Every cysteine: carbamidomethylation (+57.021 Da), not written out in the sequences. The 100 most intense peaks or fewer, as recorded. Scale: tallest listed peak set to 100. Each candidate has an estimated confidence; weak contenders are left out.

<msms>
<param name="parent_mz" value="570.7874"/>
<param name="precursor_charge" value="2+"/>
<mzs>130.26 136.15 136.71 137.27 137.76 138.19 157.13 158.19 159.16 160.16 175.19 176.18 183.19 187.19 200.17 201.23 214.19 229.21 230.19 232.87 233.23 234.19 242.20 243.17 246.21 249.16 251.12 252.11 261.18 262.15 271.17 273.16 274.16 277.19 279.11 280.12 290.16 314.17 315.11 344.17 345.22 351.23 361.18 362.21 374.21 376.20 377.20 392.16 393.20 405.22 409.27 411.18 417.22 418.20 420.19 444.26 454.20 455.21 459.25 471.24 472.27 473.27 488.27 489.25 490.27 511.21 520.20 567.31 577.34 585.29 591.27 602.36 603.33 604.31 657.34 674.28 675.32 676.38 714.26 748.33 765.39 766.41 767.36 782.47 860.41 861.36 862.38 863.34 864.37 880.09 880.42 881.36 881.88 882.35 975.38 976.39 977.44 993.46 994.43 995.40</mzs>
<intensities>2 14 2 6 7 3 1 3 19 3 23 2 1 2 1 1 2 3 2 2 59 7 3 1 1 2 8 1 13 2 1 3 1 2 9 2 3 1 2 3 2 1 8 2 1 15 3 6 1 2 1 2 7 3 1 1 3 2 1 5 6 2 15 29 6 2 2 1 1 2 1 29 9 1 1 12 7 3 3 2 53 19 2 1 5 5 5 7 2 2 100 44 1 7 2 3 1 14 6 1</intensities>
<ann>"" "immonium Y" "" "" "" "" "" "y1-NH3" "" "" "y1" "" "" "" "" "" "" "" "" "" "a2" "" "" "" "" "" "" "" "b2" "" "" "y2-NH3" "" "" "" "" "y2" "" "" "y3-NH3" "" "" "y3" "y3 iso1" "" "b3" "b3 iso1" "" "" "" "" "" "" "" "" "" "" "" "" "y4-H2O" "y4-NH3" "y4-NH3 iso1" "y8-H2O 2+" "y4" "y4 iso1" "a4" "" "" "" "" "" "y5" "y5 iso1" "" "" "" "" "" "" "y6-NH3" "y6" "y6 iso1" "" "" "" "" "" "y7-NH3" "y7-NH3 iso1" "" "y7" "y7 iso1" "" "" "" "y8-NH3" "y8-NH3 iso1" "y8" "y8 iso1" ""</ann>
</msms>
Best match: FLDYLQADR
Confidence: firm
Elemental formula: C52H77N13O16 | Cleavages seen: 8 of 8 | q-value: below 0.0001 | Species: Trichodesmium erythraeum

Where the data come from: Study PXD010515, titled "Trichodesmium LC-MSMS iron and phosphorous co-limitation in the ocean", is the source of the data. Species: Trichodesmium erythraeum IMS101. Sample details: strain: IMS101. The protein sample was treated with trypsin for digestion. The instrument in this experiment was Orbitrap Fusion. Low-resolution MS/MS; allow 0.5 m/z on fragment masses.